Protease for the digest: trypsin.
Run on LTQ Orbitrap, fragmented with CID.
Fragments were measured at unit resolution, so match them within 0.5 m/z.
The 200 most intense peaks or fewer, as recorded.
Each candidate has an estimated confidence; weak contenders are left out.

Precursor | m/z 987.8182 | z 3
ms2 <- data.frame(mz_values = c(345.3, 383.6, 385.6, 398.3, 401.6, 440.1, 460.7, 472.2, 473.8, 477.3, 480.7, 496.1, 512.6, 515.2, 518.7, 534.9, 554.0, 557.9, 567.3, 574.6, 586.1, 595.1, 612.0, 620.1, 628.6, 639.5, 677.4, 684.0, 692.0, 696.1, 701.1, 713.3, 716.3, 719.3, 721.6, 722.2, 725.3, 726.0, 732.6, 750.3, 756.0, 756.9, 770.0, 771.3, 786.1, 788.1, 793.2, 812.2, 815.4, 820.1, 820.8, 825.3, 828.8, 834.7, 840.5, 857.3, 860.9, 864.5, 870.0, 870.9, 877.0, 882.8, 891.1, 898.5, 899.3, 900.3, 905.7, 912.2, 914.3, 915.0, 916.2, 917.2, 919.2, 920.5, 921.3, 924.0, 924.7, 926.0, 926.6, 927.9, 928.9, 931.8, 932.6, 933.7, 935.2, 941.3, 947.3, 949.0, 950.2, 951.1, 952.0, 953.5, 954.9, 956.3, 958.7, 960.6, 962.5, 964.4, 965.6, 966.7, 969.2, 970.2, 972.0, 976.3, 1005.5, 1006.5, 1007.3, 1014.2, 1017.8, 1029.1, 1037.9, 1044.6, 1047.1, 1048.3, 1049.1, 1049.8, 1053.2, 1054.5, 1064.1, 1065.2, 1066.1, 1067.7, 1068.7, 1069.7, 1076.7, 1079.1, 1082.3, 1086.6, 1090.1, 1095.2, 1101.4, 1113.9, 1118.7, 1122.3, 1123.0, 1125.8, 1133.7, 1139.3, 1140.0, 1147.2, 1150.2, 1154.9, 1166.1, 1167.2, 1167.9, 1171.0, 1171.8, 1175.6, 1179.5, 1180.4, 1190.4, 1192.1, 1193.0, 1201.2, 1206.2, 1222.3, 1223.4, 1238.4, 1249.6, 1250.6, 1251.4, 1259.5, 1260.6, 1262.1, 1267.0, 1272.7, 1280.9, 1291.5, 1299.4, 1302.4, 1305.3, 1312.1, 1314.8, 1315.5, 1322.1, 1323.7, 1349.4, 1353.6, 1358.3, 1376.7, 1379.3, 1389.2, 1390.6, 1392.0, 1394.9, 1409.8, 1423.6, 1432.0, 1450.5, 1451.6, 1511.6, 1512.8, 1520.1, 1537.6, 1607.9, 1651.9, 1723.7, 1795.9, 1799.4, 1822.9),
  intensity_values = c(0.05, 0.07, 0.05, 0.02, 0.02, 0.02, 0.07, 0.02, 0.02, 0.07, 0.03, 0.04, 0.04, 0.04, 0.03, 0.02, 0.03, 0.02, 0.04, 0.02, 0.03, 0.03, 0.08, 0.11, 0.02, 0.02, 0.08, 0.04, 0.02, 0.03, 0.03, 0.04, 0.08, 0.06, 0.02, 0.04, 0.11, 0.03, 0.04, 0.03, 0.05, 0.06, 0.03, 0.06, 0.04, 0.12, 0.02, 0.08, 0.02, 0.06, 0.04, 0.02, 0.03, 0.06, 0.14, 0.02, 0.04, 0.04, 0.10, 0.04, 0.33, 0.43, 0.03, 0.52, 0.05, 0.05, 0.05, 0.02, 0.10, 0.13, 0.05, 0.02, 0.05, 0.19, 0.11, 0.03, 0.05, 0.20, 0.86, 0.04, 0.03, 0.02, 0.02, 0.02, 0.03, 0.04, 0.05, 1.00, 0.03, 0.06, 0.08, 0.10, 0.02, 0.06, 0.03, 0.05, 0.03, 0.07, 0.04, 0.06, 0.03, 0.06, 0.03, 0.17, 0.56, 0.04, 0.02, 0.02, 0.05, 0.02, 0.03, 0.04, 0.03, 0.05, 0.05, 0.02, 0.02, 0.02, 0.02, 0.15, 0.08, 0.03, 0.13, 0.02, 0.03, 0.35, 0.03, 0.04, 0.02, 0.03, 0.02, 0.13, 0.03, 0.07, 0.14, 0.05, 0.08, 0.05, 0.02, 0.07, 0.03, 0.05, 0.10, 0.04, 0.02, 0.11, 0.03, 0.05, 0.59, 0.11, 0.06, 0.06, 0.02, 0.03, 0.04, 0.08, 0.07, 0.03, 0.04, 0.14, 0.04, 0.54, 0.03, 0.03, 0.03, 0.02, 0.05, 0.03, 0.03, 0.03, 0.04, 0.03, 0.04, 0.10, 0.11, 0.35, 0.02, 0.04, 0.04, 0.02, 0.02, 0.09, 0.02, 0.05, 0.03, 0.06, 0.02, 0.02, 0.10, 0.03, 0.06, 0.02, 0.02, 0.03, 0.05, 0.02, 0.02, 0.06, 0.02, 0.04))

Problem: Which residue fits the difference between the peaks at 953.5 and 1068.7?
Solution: Peak-to-peak difference 115.2; matches aspartate (D), residue mass 115.0.

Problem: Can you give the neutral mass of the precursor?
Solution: Applying (m/z − 1.00728) × 3 yields 2960.433 Da.

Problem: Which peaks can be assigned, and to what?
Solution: y4 (496.1) | y5 (567.3) | y12²⁺ (620.1) | y13²⁺ (677.4) | y7 (725.3) | b7-NH3 (788.1) | y8 (840.5) | y17²⁺ (870.0) | y25³⁺ (882.8) | y18²⁺ (898.5) | y26³⁺ (926.6) | y19²⁺ (949.0) | y9 (953.5) | y20²⁺ (1005.5) | b9 (1065.2) | b9 iso1 (1066.1) | y10 (1068.7) | y10 iso1 (1069.7) | y21²⁺ (1079.1) | y22-H2O²⁺ or y22-NH3²⁺ (1113.9) | y22²⁺ (1123.0) | y23-NH3²⁺ or y23-H2O²⁺ (1171.0) | y23²⁺ (1179.5) | y24-H2O²⁺ (1250.6) | y24²⁺ (1259.5) | y25²⁺ (1323.7) | y13 (1353.6) | y26²⁺ (1389.2) | b13 (1450.5) | b13 iso1 (1451.6) | b14 (1537.6) | b16 (1723.7) | y18 (1795.9) | b17 (1822.9)

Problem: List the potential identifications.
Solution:
* ALMQC[+57.0215]NSFITGVQSADVADLDASALHAR: 99%

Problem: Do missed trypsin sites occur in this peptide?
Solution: Missed sites: 0.

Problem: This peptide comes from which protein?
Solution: PepF/M3 family oligoendopeptidase (C8U37_109111, A0A2T5IKJ4), residues 68 to 95.

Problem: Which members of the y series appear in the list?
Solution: y4, y5, y7, y8, y9, y10, y12, y13, y17, y18, y19, y20, y21, y22, y23, y24, y25 and y26.